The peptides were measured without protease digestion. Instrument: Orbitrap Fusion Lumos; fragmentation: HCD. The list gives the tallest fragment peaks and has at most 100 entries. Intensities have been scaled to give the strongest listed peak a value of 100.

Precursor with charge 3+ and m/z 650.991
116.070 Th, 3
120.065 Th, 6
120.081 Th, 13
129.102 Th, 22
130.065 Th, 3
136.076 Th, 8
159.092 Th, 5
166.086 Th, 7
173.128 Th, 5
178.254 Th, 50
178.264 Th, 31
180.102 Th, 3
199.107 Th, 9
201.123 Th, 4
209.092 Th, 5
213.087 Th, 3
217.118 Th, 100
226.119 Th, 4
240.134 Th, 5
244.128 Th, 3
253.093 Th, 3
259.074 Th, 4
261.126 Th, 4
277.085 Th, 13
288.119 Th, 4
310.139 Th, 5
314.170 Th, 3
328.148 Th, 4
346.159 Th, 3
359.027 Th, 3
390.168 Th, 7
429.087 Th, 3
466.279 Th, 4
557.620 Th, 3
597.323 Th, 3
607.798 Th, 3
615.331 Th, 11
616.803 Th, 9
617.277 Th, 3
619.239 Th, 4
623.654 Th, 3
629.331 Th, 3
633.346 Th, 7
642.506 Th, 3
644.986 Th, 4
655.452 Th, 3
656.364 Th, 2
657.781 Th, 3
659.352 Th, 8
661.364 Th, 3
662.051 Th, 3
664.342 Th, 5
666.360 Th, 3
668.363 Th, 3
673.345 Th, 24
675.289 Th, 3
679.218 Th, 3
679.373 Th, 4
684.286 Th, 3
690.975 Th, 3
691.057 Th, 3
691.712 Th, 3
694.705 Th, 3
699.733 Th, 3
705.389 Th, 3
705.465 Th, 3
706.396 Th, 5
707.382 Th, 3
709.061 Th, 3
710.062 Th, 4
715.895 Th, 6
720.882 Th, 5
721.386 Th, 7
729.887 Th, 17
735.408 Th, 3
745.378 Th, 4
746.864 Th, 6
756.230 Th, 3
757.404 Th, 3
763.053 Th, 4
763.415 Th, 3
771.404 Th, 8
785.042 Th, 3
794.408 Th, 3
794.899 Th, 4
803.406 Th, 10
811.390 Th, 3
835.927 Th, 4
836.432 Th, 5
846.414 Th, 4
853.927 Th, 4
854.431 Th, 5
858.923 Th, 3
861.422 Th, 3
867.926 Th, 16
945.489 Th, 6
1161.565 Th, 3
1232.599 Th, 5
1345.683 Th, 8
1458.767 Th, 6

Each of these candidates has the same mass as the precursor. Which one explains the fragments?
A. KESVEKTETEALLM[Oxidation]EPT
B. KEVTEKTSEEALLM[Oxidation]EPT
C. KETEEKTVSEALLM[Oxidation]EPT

Which one? C, KETEEKTVSEALLM[Oxidation]EPT.

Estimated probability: 99%
Fragment assignments: 120.07 [y1], 173.13 [int TV-CO], 180.10 [b3++], 199.11 [y2-H2O], 201.12 [int TV], 217.12 [y2], 240.13 [b2-H2O], 259.07 [int M[Oxidation]E-H2O], 261.13 [int LM[Oxidation]], 277.09 [int M[Oxidation]E], 288.12 [int SEA], 314.17 [int EAL], 328.15 [y3-H2O], 346.16 [y3], 390.17 [int LM[Oxidation]E], 607.80 [b11-H2O++], 616.80 [b11++], 617.28 [b5], 644.99 [parent-H2O+++], 664.34 [b12-H2O++], 673.35 [b12++], 720.88 [b13-H2O++], 721.39 [b13-H2O++ iso1], 729.89 [b13++], 745.38 [b6], 794.90 [b14-NH3++], 803.41 [b14++], 846.41 [b7], 858.92 [b15-H2O++], 867.93 [b15++], 945.49 [b8], 1161.57 [b10], 1232.60 [b11], 1345.68 [b12], 1458.77 [b13]